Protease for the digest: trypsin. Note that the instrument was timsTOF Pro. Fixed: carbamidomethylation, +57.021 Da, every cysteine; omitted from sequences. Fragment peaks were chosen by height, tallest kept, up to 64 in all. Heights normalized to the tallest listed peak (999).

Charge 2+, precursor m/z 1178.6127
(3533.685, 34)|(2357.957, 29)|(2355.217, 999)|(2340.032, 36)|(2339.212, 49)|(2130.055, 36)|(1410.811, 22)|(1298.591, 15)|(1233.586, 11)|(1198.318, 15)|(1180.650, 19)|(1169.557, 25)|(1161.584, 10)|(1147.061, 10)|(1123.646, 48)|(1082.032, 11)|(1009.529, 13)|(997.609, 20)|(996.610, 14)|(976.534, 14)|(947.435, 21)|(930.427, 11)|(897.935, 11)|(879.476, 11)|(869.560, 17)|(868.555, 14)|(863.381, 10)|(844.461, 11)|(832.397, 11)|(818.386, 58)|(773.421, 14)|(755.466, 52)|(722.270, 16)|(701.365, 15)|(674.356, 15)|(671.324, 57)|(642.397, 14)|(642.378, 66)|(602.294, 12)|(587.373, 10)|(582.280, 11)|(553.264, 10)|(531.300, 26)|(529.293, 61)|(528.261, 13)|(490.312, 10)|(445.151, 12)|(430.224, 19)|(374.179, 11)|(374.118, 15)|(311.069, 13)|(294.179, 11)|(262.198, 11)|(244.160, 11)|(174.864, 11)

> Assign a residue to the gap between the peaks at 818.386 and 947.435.
A difference of 129.049 is observed; it matches glutamate (E), residue mass 129.043.

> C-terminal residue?
Lysine, K.

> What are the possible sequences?
ILDEEAFEGDIQQLLIVADPK (almost certain)

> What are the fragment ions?
430.224 → y(4)+
529.293 → y(5)+
642.378 → y(6)+
755.466 → y(7)+
868.555 → y(8)+
996.610 → y(9)+
2130.055 → y(19)+
671.324 → b(6)+
818.386 → b(7)+
947.435 → b(8)+
582.280 → b(5)-H2O+

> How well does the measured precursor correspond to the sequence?
m/z (calc) = 1178.6178; error = -4.3 ppm.

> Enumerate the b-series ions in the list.
b6, b7 and b8.

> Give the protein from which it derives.
Collagen alpha-1(XI) chain isoform X1 (LOC113042513, A0A6P6JCL5, Carassius auratus), residues 214 to 234; it is shared, with other genes numbering 25.

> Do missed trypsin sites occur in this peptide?
No.